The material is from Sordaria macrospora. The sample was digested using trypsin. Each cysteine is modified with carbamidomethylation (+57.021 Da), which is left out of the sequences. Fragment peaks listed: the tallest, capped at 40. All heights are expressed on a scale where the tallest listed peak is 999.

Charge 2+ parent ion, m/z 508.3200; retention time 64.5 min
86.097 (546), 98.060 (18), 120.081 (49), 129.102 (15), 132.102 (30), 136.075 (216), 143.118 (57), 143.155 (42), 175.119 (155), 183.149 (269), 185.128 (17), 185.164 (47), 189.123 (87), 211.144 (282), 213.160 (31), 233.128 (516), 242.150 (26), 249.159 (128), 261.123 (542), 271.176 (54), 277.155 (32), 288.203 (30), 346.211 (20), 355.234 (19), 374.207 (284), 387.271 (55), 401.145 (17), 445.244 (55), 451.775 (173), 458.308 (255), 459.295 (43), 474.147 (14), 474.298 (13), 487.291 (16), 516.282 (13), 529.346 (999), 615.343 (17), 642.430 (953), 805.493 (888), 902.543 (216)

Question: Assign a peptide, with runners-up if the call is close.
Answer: LPYIAAVLR, probability 99%

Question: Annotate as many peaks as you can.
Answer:
175.12,y1
288.20,y2
387.27,y3
458.31,y4
529.35,y5
642.43,y6
805.49,y7
902.54,y8
451.78,y8(2+)
211.14,b2
374.21,b3
487.29,b4
271.18,y2-NH3
183.15,a2
346.21,a3
459.30,a4
185.13,int. IA
185.16,int. VL-CO
213.16,int. VL
233.13,int. PY-CO
242.15,int. AAV
249.16,int. YI-CO
261.12,int. PY
277.16,int. YI
355.23,int. IAAV
445.24,int. PYIA
516.28,int. PYIAA
86.10,imm(L/I)
136.08,imm(Y)

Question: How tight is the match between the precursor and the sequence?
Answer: From the calculated m/z, 508.3186, an error of +2.8 ppm follows.

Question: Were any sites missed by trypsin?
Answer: No, none.

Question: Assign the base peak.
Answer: m/z 529.346: y5, the last 5 residues (AAVLR), charge 1+.

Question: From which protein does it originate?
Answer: Bifunctional cytochrome P450/NADPH--P450 reductase (SMACR_07143, A0A8S8ZDS1), residues 319 to 327.